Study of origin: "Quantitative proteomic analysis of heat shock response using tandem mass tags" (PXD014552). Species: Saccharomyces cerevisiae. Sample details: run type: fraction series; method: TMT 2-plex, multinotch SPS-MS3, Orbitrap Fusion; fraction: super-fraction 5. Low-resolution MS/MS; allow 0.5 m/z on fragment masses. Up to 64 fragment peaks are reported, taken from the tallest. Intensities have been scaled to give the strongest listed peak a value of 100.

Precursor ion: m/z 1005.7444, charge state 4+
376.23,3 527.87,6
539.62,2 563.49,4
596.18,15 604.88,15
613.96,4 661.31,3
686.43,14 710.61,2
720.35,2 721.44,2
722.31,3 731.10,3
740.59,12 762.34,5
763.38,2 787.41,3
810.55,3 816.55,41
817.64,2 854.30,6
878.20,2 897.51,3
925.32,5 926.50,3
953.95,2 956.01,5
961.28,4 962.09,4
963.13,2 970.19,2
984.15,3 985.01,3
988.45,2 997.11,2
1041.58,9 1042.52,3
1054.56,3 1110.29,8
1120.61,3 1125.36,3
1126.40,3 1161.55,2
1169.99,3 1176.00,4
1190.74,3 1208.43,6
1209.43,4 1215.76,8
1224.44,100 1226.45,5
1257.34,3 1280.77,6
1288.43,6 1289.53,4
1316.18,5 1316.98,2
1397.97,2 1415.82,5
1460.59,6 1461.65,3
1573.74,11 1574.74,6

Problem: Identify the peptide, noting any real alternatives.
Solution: (tmt)-TTNDTYEATYAIPMHC(cam)ENC(cam)VNDIK(tmt)AC(cam)LK(tmt)
Certainty: high
Lower-ranked matches: -

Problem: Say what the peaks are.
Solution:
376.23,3 [y1] 527.87,6 [unknown]
539.62,2 [unknown] 563.49,4 [unknown]
596.18,15 [y6++] 604.88,15 [b9-H2O++]
613.96,4 [unknown] 661.31,3 [b4]
686.43,14 [b10-H2O++] 710.61,2 [unknown]
720.35,2 [y4] 721.44,2 [unknown]
722.31,3 [unknown] 731.10,3 [unknown]
740.59,12 [y14+++] 762.34,5 [b5]
763.38,2 [b5 13C] 787.41,3 [unknown]
810.55,3 [unknown] 816.55,41 [y16+++]
817.64,2 [unknown] 854.30,6 [unknown]
878.20,2 [unknown] 897.51,3 [unknown]
925.32,5 [b6] 926.50,3 [b6 13C]
953.95,2 [unknown] 956.01,5 [unknown]
961.28,4 [unknown] 962.09,4 [unknown]
963.13,2 [unknown] 970.19,2 [unknown]
984.15,3 [unknown] 985.01,3 [unknown]
988.45,2 [unknown] 997.11,2 [unknown]
1041.58,9 [y13++ or b16-NH3++] 1042.52,3 [unknown]
1054.56,3 [b7] 1110.29,8 [y14++]
1120.61,3 [unknown] 1125.36,3 [b8]
1126.40,3 [unknown] 1161.55,2 [unknown]
1169.99,3 [unknown] 1176.00,4 [unknown]
1190.74,3 [y6] 1208.43,6 [b9-H2O]
1209.43,4 [unknown] 1215.76,8 [unknown]
1224.44,100 [y16++] 1226.45,5 [b9]
1257.34,3 [unknown] 1280.77,6 [y17++]
1288.43,6 [unknown] 1289.53,4 [unknown]
1316.18,5 [y18++] 1316.98,2 [unknown]
1397.97,2 [unknown] 1415.82,5 [unknown]
1460.59,6 [b11] 1461.65,3 [b11 13C]
1573.74,11 [b12] 1574.74,6 [b12 13C]

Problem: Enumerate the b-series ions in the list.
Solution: b4, b5, b6, b7, b8, b9, b11 and b12.

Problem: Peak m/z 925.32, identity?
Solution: The ion at m/z 925.32 is b6, corresponding to the first 6 residues (TTNDTY), charge 1+.

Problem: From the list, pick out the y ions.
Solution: y1, y4, y6, y14, y16, y17 and y18.